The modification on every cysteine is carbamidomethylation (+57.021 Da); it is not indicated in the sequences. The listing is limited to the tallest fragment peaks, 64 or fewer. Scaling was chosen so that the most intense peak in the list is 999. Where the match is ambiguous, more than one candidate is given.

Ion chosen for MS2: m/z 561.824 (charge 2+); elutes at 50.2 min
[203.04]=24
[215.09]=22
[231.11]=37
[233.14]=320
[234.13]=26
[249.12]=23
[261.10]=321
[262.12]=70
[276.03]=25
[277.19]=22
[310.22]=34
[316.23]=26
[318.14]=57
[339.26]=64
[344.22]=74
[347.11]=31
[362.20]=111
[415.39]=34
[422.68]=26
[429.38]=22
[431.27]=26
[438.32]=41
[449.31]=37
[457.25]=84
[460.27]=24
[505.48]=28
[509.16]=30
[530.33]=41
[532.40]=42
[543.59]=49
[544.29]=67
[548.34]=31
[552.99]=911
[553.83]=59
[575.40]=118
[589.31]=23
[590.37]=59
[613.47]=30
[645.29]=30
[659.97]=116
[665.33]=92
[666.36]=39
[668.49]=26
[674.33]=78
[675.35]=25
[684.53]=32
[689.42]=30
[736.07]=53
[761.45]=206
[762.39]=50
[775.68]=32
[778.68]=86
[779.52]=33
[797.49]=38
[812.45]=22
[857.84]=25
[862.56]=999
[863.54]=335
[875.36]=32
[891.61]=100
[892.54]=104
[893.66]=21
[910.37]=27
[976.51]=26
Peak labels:
231.11	y2-NH3+
233.14	a2+
261.10	b2+
344.22	b3-H2O+
347.11	y3+
362.20	b3+
431.27	b4-H2O+
449.31	b4+
460.27	y4+
530.33	b5-H2O+
548.34	b5+
552.99	prec-H2O++
575.40	y5+
645.29	b6-H2O+
674.33	y6+
675.35	y6+ isotope
761.45	y7+
762.39	y7+ isotope
862.56	y8+
863.54	y8+ isotope
875.36	b8+
976.51	b9+
Candidates:
1) FLTSVDLVTK (high)
Modifications: none
Explained intensity: 67%
Backbone bonds with an ion: 8 of 9

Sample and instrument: Species: Cutibacterium granulosum DSM 20700. The protein sample was treated with trypsin for digestion. The fragmentation method was CID, and the measurements were made on Orbitrap Fusion Lumos. Expect fragment mass errors of up to 0.5 m/z.